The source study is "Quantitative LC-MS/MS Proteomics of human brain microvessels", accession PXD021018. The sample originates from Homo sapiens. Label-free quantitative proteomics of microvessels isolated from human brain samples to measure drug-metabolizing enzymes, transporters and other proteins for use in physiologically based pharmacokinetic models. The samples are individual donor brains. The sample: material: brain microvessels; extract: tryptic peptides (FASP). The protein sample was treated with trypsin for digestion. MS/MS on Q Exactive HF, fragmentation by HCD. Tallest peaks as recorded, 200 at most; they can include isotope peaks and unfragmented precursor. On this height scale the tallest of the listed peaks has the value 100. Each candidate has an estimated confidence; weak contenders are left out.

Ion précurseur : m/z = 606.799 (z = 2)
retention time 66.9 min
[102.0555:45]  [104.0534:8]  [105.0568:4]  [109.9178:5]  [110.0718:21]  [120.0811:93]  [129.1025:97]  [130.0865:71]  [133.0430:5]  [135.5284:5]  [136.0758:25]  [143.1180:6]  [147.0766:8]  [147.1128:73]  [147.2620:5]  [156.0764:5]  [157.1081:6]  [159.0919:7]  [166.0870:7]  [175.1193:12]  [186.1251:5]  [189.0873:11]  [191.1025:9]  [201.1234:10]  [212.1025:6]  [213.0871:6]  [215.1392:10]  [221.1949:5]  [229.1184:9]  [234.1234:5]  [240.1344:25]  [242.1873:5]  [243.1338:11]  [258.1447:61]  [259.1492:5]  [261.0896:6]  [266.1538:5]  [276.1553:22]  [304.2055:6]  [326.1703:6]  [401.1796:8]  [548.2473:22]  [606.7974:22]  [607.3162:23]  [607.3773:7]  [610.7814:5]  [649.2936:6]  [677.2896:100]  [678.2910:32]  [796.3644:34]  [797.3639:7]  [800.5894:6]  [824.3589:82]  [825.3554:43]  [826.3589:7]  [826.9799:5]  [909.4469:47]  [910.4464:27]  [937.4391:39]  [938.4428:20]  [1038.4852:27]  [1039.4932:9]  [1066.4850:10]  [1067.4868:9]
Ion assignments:
102.06: imm. E
120.08: imm. F
129.10: y1-H2O
130.09: y1-NH3
147.11: y1
215.14: LE-CO internal
243.13: LE internal
258.14: y2-H2O
259.15: y2-H2O isotope
276.16: y2
401.18: b3
548.25: b4
606.80: parent^2+
649.29: a5
677.29: b5
678.29: b5 isotope
796.36: a6
797.36: a6 isotope
824.36: b6
825.36: b6 isotope
826.36: b6 2nd isotope
909.45: a7
910.45: a7 isotope
937.44: b7
938.44: b7 isotope
1038.49: y8-H2O
1039.49: y8-H2O isotope
1066.49: b8
1067.49: b8 isotope
Candidates, best first: {"RDEFEFLEK": 0.99}
PTMs: none; Formula: C55H81N13O18; Share of listed intensity explained: 78%; Bonds covered: 6 of 8; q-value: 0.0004